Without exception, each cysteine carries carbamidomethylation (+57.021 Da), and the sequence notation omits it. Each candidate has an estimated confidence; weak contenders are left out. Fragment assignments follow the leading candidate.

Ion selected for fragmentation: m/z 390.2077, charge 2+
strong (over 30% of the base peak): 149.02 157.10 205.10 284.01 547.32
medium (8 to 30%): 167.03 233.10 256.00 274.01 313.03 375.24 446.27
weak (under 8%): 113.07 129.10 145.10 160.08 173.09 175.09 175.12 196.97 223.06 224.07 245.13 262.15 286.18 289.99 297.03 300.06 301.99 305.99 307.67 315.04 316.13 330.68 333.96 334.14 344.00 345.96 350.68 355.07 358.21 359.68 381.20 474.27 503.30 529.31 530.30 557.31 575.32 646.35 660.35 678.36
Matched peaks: 175.12 y1 +R, 262.15 y2 +S, 375.24 y3 +I, 446.27 y4 +A, 547.32 y5 +T, 678.36 y6 +M, 233.10 b2 +TM, 334.14 b3 +T, 245.13 y2-17, 358.21 y3-17, 529.31 y5-18, 530.30 y5-17, 660.35 y6-18, 330.68 y6-18(2+), 316.13 b3-18, 205.10 a2, 381.20 parent-18(2+), 145.10 internal-TA-28, 173.09 internal-TA, 286.18 internal-TAI
Interpretation: TMTAISR (confident)
Formula: C31H58N10O11S; Monoisotopic mass: 778.4007 Da; Precursor error: +0.2 ppm; Source protein: Transmembrane protein 44 (TMEM44, Q2T9K0); Residues: 369-375; Observed mass: 778.401 Da

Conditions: Sample source (organism): Homo sapiens. The protease here was trypsin. Dissociation method: HCD.